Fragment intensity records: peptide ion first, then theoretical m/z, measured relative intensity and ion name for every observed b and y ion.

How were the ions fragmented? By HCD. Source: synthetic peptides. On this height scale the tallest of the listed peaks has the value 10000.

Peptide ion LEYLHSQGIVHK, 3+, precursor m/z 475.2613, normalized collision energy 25
> 147.113 454 [y1]
> 243.134 2869 [b2]
> 284.172 350 [y2]
> 328.674 141 [b5²⁺]
> 383.240 196 [y3]
> 384.722 156 [y7²⁺]
> 406.197 157 [b3]
> 453.251 1646 [y8²⁺]
> 509.793 1074 [y9²⁺]
> 519.281 72 [b4]
> 521.272 65 [b9²⁺]
> 553.346 367 [y5]
> 591.325 10000 [y10²⁺]
> 639.336 184 [b11²⁺]
> 655.846 5518 [y11²⁺]
> 656.340 4441 [b5]
> 681.404 168 [y6]
> 768.436 454 [y7]
> 905.495 235 [y8]
> 928.452 72 [b8]

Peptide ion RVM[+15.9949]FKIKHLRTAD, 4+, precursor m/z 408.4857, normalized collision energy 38
> 134.045 3879 [y1]
> 202.110 824 [b3²⁺]
> 205.082 582 [y2]
> 256.177 6553 [b2]
> 306.130 231 [y3]
> 356.690 4814 [y6²⁺]
> 403.212 1963 [b3]
> 420.738 1006 [y7²⁺]
> 462.231 3752 [y4]
> 477.280 746 [y8²⁺]
> 541.327 949 [y9²⁺]
> 550.281 613 [b4]
> 575.315 10000 [y5]
> 678.376 582 [b5]
> 712.374 4829 [y6]
> 791.460 378 [b6]
> 840.469 2037 [y7]
> 953.553 873 [y8]

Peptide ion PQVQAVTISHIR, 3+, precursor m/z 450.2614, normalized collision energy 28
> 175.119 887 [y1]
> 213.135 934 [y3²⁺]
> 226.119 3398 [b2]
> 256.651 1754 [y4²⁺]
> 288.203 728 [y2]
> 313.193 1705 [y5²⁺]
> 325.187 1606 [b3]
> 363.716 2458 [y6²⁺]
> 413.251 532 [y7²⁺]
> 425.262 2117 [y3]
> 448.769 517 [y8²⁺]
> 453.246 1947 [b4]
> 512.294 10000 [y4]
> 512.799 699 [y9²⁺]
> 524.283 6035 [b5]
> 562.333 1918 [y10²⁺]
> 623.351 1970 [b6]
> 625.378 4890 [y5]
> 724.399 1600 [b7]
> 726.426 8877 [y6]
> 825.494 1098 [y7]
> 896.531 1754 [y8]

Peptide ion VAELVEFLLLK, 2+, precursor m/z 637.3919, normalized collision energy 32
> 147.113 1646 [y1]
> 171.113 10000 [b2]
> 260.197 2117 [y2]
> 300.155 7275 [b3]
> 373.281 2651 [y3]
> 413.239 2214 [b4]
> 431.276 269 [y7²⁺]
> 486.365 1555 [y4]
> 487.818 146 [y8²⁺]
> 512.308 243 [b5]
> 633.433 3130 [y5]
> 641.350 122 [b6]
> 762.476 6943 [y6]
> 788.419 201 [b7]
> 861.544 8218 [y7]
> 901.503 106 [b8]
> 974.628 4468 [y8]
> 1103.671 4275 [y9]
> 1174.708 2573 [y10]

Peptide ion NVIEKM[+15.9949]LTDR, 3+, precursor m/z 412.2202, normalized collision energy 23
> 175.119 228 [y1]
> 196.100 18 [y3²⁺]
> 214.119 1067 [b2]
> 252.642 29 [y4²⁺]
> 290.146 138 [y2]
> 326.160 21 [y5²⁺]
> 327.203 95 [b3]
> 366.191 30 [b6²⁺]
> 390.208 884 [y6²⁺]
> 391.194 524 [y3]
> 422.733 103 [b7²⁺]
> 454.729 1703 [y7²⁺]
> 456.245 29 [b4]
> 504.278 516 [y4]
> 511.271 10000 [y8²⁺]
> 560.805 602 [y9²⁺]
> 584.340 26 [b5]
> 651.313 359 [y5]
> 731.376 44 [b6]
> 779.408 305 [y6]
> 844.460 23 [b7]
> 908.451 73 [y7]

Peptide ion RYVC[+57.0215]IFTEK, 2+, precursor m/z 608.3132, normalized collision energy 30
> 147.113 8325 [y1]
> 276.155 4709 [y2]
> 290.139 1534 [b4²⁺]
> 320.172 271 [b2]
> 346.681 1025 [b5²⁺]
> 377.203 5664 [y3]
> 419.240 1321 [b3]
> 420.215 851 [b6²⁺]
> 470.739 2556 [b7²⁺]
> 524.271 3018 [y4]
> 579.271 5107 [b4]
> 637.356 465 [y5]
> 692.355 10000 [b5]
> 797.386 761 [y6]
> 839.423 8379 [b6]
> 896.455 2939 [y7]
> 940.471 6597 [b7]
> 1059.518 692 [y8]
> 1069.514 9663 [b8]

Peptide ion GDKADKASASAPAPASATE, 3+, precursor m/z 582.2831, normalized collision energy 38
> 148.060 8340 [y1]
> 173.056 441 [b2]
> 249.108 10000 [y2]
> 301.151 413 [b3]
> 308.158 69 [b6²⁺]
> 320.145 228 [y3]
> 343.677 143 [b7²⁺]
> 372.188 1339 [b4]
> 387.193 219 [b8²⁺]
> 422.712 399 [b9²⁺]
> 466.228 491 [b10²⁺]
> 487.215 1672 [b5]
> 501.746 2017 [b11²⁺]
> 550.273 2349 [b12²⁺]
> 575.267 617 [y6]
> 585.791 5464 [b13²⁺]
> 615.310 819 [b6]
> 634.318 419 [b14²⁺]
> 669.836 374 [b15²⁺]
> 686.347 964 [b7]
> 713.352 142 [b16²⁺]
> 773.379 625 [b8]
> 799.394 453 [b18²⁺]
> 844.410 846 [y18²⁺]
> 844.416 846 [b9]
> 931.448 720 [b10]
> 1002.485 2734 [b11]
> 1099.538 298 [b12]
> 1170.575 2234 [b13]

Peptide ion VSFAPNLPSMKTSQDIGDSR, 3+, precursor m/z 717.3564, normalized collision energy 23
> 187.108 739 [b2]
> 262.151 602 [y2]
> 334.176 966 [b3]
> 405.213 1621 [b4]
> 434.199 149 [y4]
> 547.283 223 [y5]
> 662.310 134 [y6]
> 711.338 2822 [y13²⁺]
> 729.393 304 [b7]
> 767.880 203 [y14²⁺]
> 790.369 62 [y7]
> 824.902 304 [y15²⁺]
> 873.428 10000 [y16²⁺]
> 877.401 72 [y8]
> 908.947 1968 [y17²⁺]
> 944.959 210 [b18²⁺]
> 978.449 73 [y9]
> 982.481 2512 [y18²⁺]
> 1025.997 1101 [y19²⁺]
> 1421.669 72 [y13]